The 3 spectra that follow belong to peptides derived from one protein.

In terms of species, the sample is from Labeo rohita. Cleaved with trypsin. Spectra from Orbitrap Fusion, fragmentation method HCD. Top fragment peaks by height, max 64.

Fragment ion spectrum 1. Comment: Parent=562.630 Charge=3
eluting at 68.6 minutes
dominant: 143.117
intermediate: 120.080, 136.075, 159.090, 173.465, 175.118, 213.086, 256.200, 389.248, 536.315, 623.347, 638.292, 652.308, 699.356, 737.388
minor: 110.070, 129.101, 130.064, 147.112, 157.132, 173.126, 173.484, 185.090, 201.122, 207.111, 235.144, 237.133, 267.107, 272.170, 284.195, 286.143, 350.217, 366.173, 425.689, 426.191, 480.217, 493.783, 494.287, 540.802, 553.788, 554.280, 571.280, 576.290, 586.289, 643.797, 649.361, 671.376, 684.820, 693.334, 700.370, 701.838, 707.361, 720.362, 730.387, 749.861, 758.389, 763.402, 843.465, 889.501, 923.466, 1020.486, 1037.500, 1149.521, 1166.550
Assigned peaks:
* 175.12 = y1
* 389.25 = y3
* 536.32 = y4
* 623.35 = y5
* 737.39 = y6
* 923.47 = y7
* 1037.50 = y8
* 1166.55 = y9
* 652.31 = y10^2+
* 701.84 = y11^2+
* 758.39 = y12^2+
* 284.20 = b2
* 649.36 = b5
* 763.40 = b6
* 720.36 = y6-NH3
* 1020.49 = y8-NH3
* 1149.52 = y9-NH3
* 643.80 = y10-NH3^2+
* 693.33 = y11-NH3^2+
* 143.12 = a1
* 256.20 = a2
* 237.13 = int. VH
* 267.11 = int. HE
* 350.22 = int. IVH
* 366.17 = int. VHE
* 480.22 = int. VHEN
* 110.07 = imm(H)
* 120.08 = imm(F)
* 159.09 = imm(W)
Best candidate: [+57.0215]-IIVHENWNSFTIR
Posterior probability: 85%
Next best: anything else (15%)

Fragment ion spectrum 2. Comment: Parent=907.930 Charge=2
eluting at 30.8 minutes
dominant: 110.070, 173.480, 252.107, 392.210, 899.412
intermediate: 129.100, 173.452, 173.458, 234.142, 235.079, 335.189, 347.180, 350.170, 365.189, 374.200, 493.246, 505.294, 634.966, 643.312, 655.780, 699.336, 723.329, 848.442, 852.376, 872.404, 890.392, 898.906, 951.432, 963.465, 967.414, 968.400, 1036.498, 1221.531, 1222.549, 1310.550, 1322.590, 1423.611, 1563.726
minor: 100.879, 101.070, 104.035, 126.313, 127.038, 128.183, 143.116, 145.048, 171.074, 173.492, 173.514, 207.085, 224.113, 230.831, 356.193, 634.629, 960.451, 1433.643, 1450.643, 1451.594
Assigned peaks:
* 234.14 = y2
* 335.19 = y3
* 392.21 = y4
* 505.29 = y5
* 848.44 = y9
* 963.47 = y10
* 1322.59 = y13
* 1450.64 = y14
* 1563.73 = y15
* 252.11 = b2
* 365.19 = b3
* 493.25 = b4
* 723.33 = b6
* 852.38 = b7
* 1310.55 = b12
* 655.78 = b12^2+
* 129.10 = y1-H2O
* 374.20 = y4-H2O
* 235.08 = b2-NH3
* 347.18 = b3-H2O
* 224.11 = a2
* 898.91 = prec-H2O^2+
* 899.41 = prec-NH3^2+
* 101.07 = imm(Q)
* 110.07 = imm(H)
Best candidate: HNLQTEEN[+0.9840]GSQAIGTSK
Posterior probability: 99%

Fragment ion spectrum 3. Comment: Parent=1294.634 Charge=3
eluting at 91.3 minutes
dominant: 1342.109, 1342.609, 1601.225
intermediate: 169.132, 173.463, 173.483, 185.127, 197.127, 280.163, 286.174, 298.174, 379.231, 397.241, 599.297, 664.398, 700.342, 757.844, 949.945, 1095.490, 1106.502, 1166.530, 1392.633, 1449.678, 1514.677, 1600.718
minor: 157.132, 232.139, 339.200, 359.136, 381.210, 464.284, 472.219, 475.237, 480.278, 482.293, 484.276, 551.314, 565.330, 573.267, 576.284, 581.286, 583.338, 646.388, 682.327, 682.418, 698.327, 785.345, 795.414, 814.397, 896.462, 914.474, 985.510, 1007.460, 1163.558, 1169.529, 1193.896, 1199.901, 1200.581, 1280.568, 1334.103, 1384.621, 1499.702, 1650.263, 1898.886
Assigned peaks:
* 232.14 = y2
* 475.24 = y4
* 576.28 = y5
* 1095.49 = y9
* 1166.53 = y10
* 1280.57 = y11
* 1514.68 = y13
* 757.84 = y13^2+
* 814.40 = y14^2+
* 1898.89 = y17
* 949.95 = y17^2+
* 1007.46 = y18^2+
* 1106.50 = y20^2+
* 1342.11 = y24^2+
* 1392.63 = y25^2+
* 1499.70 = y27^2+
* 1600.72 = y29^2+
* 1650.26 = y30^2+
* 185.13 = b2
* 286.17 = b3
* 482.29 = b5
* 583.34 = b6
* 985.51 = b10
* 464.28 = b5-H2O
* 565.33 = b6-H2O
* 664.40 = b7-H2O
* 157.13 = a2
* 169.13 = int. PV-CO
* 197.13 = int. PV
* 280.16 = int. TPV-H2O
* 298.17 = int. TPV
* 359.14 = int. PTC[+57.0215]
* 397.24 = int. PVTV
* 472.22 = int. PTC[+57.0215]L
* 599.30 = int. PVTVSD
* 1342.61 = y24^2+ isotope
* 1601.23 = y29^2+ isotope
Best candidate: LATPVTVSDTITPTC[+57.0215]LPTN[+0.9840]GDVLPHNAPC[+57.0215]YVTGWGR
Posterior probability: 98%

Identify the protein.
pancreatic elastase II (ROHU_014835, A0A498NRA9).

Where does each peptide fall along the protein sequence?
HNLQTEENGSQAIGTSK (87-103), IIVHENWNSFTIR (104-116), LATPVTVSDTITPTCLPTNGDVLPHNAPCYVTGWGR (124-159).

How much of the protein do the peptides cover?
25%, that is 66 of 265 residues.